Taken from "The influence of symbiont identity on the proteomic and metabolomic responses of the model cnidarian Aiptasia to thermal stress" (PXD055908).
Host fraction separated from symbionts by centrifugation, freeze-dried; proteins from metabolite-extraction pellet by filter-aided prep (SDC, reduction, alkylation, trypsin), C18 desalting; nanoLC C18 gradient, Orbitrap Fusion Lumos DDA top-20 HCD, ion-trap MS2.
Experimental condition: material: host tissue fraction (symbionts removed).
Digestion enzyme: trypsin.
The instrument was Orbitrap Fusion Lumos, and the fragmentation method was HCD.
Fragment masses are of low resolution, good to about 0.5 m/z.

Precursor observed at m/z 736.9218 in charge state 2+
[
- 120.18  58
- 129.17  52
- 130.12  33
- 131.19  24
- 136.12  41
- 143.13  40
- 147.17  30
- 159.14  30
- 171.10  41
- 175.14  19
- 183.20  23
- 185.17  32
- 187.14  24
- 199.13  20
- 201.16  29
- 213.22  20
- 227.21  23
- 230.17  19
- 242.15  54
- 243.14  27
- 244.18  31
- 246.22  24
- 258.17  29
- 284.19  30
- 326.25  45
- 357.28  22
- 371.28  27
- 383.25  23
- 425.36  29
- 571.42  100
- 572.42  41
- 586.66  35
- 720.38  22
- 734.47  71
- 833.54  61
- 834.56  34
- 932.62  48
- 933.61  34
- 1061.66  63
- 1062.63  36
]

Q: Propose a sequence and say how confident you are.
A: GILQEVVYPEVVK
Match confidence: 0.99

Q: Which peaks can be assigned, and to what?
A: 129.17: y1-H2O; 136.12: immonium Y; 143.13: a2; 147.17: y1; 171.10: b2; 246.22: y2; 284.19: b3; 571.42: y5; 572.42: y5 13C; 734.47: y6; 833.54: y7; 834.56: y7 13C; 932.62: y8; 933.61: y8 13C; 1061.66: y9; 1062.63: y9 13C

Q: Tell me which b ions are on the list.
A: b2 and b3.